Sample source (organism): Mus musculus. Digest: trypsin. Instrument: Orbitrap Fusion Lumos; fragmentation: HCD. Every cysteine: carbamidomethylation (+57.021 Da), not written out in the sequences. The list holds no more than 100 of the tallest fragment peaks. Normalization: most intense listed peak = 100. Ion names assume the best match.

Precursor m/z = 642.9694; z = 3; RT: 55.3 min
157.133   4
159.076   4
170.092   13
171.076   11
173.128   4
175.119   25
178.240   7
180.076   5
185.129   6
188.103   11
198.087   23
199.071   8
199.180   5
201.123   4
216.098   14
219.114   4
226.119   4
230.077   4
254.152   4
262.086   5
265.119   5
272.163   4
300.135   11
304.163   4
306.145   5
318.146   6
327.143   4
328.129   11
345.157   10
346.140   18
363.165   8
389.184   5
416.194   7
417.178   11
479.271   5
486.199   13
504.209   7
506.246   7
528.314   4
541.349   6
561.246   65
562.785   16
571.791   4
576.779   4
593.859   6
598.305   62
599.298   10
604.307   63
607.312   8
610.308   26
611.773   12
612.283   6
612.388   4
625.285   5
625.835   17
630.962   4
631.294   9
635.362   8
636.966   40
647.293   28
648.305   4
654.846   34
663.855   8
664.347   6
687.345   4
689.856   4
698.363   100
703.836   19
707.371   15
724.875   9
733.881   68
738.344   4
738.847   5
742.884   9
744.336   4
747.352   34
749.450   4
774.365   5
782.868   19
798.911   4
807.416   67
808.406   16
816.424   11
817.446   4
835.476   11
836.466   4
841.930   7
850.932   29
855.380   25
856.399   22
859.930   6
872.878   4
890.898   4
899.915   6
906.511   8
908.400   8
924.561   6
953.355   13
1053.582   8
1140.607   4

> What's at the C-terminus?
R, that is, arginine.

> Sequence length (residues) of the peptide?
Number of residues: 16.

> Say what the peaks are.
175.119 is y1 +R; 304.163 is y2 +E; 561.246 is y4 +PC; 953.355 is y7 +PQS[Phospho]; 611.773 is y9++ +LR; 647.293 is y10++ +A; 703.836 is y11++ +L; 747.352 is y12++ +S; 782.868 is y13++ +A; 856.399 is y14++ +F; 899.915 is y15++ +S; 216.098 is b2 +QS; 363.165 is b3 +F; 855.380 is y7-H3PO4; 506.246 is y8-H3PO4++; 562.785 is y9-H3PO4++; 598.305 is y10-H3PO4++; 654.846 is y11-H3PO4++; 698.363 is y12-H3PO4++; 738.344 is y12-H2O++; 738.847 is y12-NH3++; 733.881 is y13-H3PO4++; 774.365 is y13-NH3++; 807.416 is y14-H3PO4++; 850.932 is y15-H3PO4++; 198.087 is b2-H2O; 199.071 is b2-NH3; 345.157 is b3-H2O; 346.140 is b3-NH3; 416.194 is b4-H2O; 417.178 is b4-NH3; 504.209 is b5-NH3; 687.345 is b7-H2O; 1053.582 is b10-H2O; 188.103 is a2; 610.308 is prec-H3PO4+++; 636.966 is prec-H2O+++; 157.133 is internal LA-CO; 159.076 is internal AS; 173.128 is internal SL-CO; 185.129 is internal LA; 201.123 is internal SL; 219.114 is internal FA; 226.119 is internal PQ; 306.145 is internal SFA

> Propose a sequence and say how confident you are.
1. QSFASLALRPQS[Phospho]PCER | very high, 99%

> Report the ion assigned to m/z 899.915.
The ion y15++ gives the peak at m/z 899.915; it corresponds to the last 15 residues (SFASLALRPQSPCER), charge 2+.

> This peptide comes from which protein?
Ankyrin 3, epithelial (Ank3, S4R2S8), residues 1410 to 1425.

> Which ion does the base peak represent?
The peak at m/z 698.363 is y12-H3PO4++: the last 12 residues (SLALRPQSPCER), charge 2+ after loss of phosphoric acid.